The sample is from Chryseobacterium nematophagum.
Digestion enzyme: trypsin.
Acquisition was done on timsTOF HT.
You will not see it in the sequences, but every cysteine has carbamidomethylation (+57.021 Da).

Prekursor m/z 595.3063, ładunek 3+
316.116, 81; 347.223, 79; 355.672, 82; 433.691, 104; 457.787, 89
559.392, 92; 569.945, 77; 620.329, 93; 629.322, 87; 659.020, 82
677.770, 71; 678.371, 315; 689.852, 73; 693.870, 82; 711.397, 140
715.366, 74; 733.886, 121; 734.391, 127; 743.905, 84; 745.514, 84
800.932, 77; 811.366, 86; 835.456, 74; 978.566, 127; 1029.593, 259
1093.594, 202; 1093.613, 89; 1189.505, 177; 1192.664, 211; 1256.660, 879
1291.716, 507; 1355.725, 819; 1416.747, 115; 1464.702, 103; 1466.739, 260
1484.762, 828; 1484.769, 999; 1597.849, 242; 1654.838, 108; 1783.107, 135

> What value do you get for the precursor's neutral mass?
The calculation (m/z − 1.00728) × 3 returns 1782.897 Da.

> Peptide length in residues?
Peptide length = 16 residues.

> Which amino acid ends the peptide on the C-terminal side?
K, lysine.

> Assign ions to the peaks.
y13 = 1484.769 | y11 = 1256.660 | y12 = 1355.725 | y12++ = 678.371 | y10-CH4SO = 1029.593 | y14 = 1597.849 | y11-CH4SO = 1192.664 | y10 = 1093.594 | y9 = 978.566 | y13-H2O++ M+1 = 734.391 | y13-H2O++ = 733.886

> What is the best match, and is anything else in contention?
ADIEVYDM[+15.9949]SGKLVISK - 99%

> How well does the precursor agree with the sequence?
Calculated m/z: 595.3097; error: -5.8 ppm.